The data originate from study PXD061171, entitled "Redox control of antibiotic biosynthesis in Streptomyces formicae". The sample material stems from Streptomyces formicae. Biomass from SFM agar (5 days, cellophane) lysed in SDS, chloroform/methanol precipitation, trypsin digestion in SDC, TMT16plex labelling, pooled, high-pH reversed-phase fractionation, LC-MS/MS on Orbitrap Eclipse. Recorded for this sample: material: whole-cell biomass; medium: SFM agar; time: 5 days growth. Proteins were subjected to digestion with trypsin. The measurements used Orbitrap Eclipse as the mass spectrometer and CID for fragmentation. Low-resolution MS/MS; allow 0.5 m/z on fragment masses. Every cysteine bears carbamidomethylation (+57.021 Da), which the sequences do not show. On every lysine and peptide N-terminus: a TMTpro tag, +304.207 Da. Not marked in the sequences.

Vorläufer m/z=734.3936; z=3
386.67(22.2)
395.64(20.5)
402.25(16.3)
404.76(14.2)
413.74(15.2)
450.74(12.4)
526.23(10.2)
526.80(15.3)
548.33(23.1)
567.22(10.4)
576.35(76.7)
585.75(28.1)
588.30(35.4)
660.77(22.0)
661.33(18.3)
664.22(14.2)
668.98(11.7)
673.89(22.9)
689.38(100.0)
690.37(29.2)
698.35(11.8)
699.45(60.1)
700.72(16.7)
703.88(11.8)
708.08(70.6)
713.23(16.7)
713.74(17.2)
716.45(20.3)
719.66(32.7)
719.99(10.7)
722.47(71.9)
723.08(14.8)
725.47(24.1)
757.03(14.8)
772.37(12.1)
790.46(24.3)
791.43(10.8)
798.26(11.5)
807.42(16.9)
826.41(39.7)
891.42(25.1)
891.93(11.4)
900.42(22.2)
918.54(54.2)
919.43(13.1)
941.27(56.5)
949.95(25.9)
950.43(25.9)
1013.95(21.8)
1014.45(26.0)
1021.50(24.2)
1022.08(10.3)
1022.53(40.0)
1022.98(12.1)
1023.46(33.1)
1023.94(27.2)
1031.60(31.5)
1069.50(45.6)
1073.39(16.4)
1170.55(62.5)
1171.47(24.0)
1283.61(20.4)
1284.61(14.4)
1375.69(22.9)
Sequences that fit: {"DGVLTQITQDHTWVQR": 0.99}
PTMs: only the fixed ones; Chemical formula: C90[13C]7H154N26[15N]2O30; Calculated mass: 2200.1561 Da; Matched intensity: 50%; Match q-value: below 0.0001
Peaks accounted for:
- 402.25: y3 +VQR
- 588.30: y4 +W
- 826.41: y6 +HT
- 413.74: y6++
- 1069.50: y8 +QD
- 1170.55: y9 +T
- 585.75: y9++
- 1283.61: y10 +I
- 576.35: b3 +DGV
- 790.46: b5 +LT
- 918.54: b6 +Q
- 1031.60: b7 +I
- 1375.69: b10 +TQD
- 807.42: b12++ +HT
- 949.95: b14++ +WV
- 1013.95: b15++ +Q
- 772.37: b5-H2O
- 548.33: a3
- 689.38: y5 or b4
- 757.03: y12++ or b11++
- 891.42: y15++ or b13-H2O++
- 900.42: b13++ or b6-H2O
- 941.27: y7 or b14-H2O++
- 791.43: b5 13C
- 919.43: b6 13C
- 1171.47: y9 13C
- 1284.61: y10 13C